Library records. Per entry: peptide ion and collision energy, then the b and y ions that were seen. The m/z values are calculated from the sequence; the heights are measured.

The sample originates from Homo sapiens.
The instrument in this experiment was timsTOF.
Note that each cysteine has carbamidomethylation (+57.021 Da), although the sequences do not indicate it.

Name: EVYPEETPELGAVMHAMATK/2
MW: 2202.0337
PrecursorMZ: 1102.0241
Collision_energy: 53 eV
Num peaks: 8
248.160 71 y2+
489.234 77 b4+
521.275 67 y5+
658.334 70 y6+
789.375 100 y7+
848.367 63 b7+
1016.502 98 y10+
1355.681 67 y13+

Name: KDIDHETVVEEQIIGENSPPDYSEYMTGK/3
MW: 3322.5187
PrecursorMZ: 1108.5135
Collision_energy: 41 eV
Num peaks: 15
599.286 53 y5+
609.299 62 b5+
687.798 74 y12++
712.339 85 b12++
728.328 85 y6+
768.881 100 b13++
825.423 65 b14++
950.935 76 y17++
975.476 44 b17++
978.424 36 y8+
1018.992 88 b18++
1093.451 50 y9+
1287.556 27 y11+
1298.606 55 b23++
1510.179 62 b26++

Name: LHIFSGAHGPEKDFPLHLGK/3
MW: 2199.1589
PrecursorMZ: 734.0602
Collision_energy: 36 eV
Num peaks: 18
251.150 48 b2+
364.234 91 b3+
432.230 80 b8++
454.277 46 y4+
573.788 17 b11++
655.356 58 b6+
664.414 50 y6+
726.393 40 b7+
737.894 7 y13++
845.439 62 y16++
863.452 81 b8+
918.973 63 y17++
920.474 47 b9+
926.509 34 y8+
942.481 99 b17++
975.515 100 y18++
1146.569 15 b11+
1536.759 31 b14+

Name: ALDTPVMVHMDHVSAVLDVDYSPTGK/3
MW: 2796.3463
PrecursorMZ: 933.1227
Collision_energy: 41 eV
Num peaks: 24
384.182 5 y7++
401.203 52 b4+
402.235 29 y4+
489.267 42 y5+
498.256 45 b5+
652.330 37 y6+
674.313 32 b12++
723.847 27 b13++
728.365 28 b7+
767.357 19 y7+
767.363 31 b14++
827.433 16 b8+
852.416 32 b16++
866.425 45 y8+
908.958 35 b17++
981.452 26 y9+
1035.502 100 y19++
1094.536 31 y10+
1095.533 5 b10+
1101.022 43 y20++
1193.605 25 y11+
1199.083 21 y22++
1307.120 29 y24++
1351.674 6 y13+

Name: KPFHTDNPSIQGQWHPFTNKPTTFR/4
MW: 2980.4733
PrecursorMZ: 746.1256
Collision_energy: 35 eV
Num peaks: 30
311.171 66 y5++
373.223 34 b3+
420.704 100 b7++
423.235 41 y3+
512.746 42 b9++
524.283 48 y4+
569.288 60 b10++
604.825 42 y10++
621.336 7 y5+
633.317 59 b11++
673.354 58 y11++
726.357 29 b6+
749.430 28 y6+
766.394 39 y12++
840.400 69 b7+
858.934 90 y14++
863.473 43 y7+
887.426 30 b15++
922.963 17 y15++
935.953 32 b16++
964.521 30 y8+
979.505 40 y16++
1009.487 25 b17++
1023.021 32 y17++
1024.485 22 b9+
1071.548 37 y18++
1117.032 12 b19++
1137.569 11 b10+
1181.080 29 b20++
1208.642 29 y10+

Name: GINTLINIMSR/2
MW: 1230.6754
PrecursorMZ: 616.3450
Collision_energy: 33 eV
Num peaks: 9
386.203 51 b4+
393.191 28 y3+
499.287 55 b5+
506.276 33 y4+
620.318 55 y5+
733.403 100 y6+
846.487 60 y7+
947.534 31 y8+
1061.577 18 y9+

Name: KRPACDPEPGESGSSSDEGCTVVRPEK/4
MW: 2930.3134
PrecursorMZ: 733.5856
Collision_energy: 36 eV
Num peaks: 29
285.203 38 b2+
364.227 43 y6++
373.208 28 y3+
477.727 61 b8++
494.766 34 y8++
523.277 36 y9++
526.253 57 b9++
529.309 34 y4+
619.285 56 b11++
628.378 20 y5+
645.311 27 y11++
662.801 30 b12++
727.446 21 y6+
728.351 37 b6+
732.343 35 y13++
734.828 6 b14++
804.370 29 y15++
828.494 27 y7+
847.886 24 y16++
879.373 36 b17++
912.407 17 y17++
940.918 28 y18++
943.895 28 b18++
954.446 20 b8+
988.524 7 y8+
989.445 100 y19++
1045.546 4 y9+
1102.492 37 y21++
1160.006 18 y22++

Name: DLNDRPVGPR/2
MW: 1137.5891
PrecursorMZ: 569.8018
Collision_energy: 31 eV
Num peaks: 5
428.262 35 y4+
525.314 100 y5+
810.410 41 b7+
867.432 37 b8+
964.485 24 b9+

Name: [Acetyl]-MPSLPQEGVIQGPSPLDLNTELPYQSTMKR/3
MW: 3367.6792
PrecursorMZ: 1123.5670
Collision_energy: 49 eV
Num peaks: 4
535.302 100 y4+
997.007 79 y17++
1272.660 7 y23++
1376.688 33 b13+

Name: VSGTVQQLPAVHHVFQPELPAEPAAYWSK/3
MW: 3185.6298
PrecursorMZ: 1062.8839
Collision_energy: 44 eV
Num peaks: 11
420.224 39 y3+
560.277 39 y10++
583.287 30 y4+
727.399 47 b14++
729.867 17 y13++
813.446 100 b8+
822.414 40 y7+
864.963 70 b16++
1034.552 61 b19++
1119.547 61 y10+
1458.726 6 y13+

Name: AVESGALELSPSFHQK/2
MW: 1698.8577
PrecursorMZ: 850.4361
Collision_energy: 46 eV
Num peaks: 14
412.230 70 y3+
515.246 71 b6+
559.299 11 y4+
628.330 60 b7+
743.383 100 y6+
757.373 83 b8+
830.416 70 y7+
870.457 82 b9+
943.500 93 y8+
1054.542 24 b11+
1072.542 55 y9+
1185.626 23 y10+
1256.663 73 y11+
1313.685 85 y12+

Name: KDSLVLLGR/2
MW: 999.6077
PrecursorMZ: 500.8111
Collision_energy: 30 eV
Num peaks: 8
244.129 49 b2+
345.224 13 y3+
458.309 29 y4+
543.314 23 b5+
557.377 79 y5+
670.461 34 y6+
757.493 32 y7+
872.520 100 y8+